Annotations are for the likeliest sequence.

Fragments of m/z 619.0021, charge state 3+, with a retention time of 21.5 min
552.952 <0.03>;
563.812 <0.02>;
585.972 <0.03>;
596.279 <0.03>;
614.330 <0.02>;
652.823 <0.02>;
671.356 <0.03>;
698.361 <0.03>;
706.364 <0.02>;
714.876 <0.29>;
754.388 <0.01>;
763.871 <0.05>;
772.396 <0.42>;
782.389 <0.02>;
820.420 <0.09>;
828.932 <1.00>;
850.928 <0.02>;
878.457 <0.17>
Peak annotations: [(698.361, "y6"), (563.812, "y10²⁺"), (614.330, "y11²⁺"), (671.356, "y12²⁺"), (714.876, "y13²⁺"), (772.396, "y14²⁺"), (828.932, "y15²⁺"), (552.952, "y15³⁺"), (878.457, "y16²⁺"), (706.364, "y13-NH3²⁺"), (763.871, "y14-NH3²⁺"), (820.420, "y15-NH3²⁺"), (782.389, "b15-H2O²⁺")]
Assignment: VVIDSNTGRSKGYGFVR
Assignment confidence: secure, 99%
Elemental formula: C81H131N25O25
Calculated monoisotopic mass: 1853.9748 Da
Matched intensity: 95%
Cleavages seen: 8 of 16
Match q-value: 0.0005
Measured neutral mass: 1853.984 Da
Residues whose order the peaks leave open: G8-K11, G12-R17

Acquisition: Sample organism: Arabidopsis thaliana. Proteolysis: trypsin. Which instrument? Q Exactive.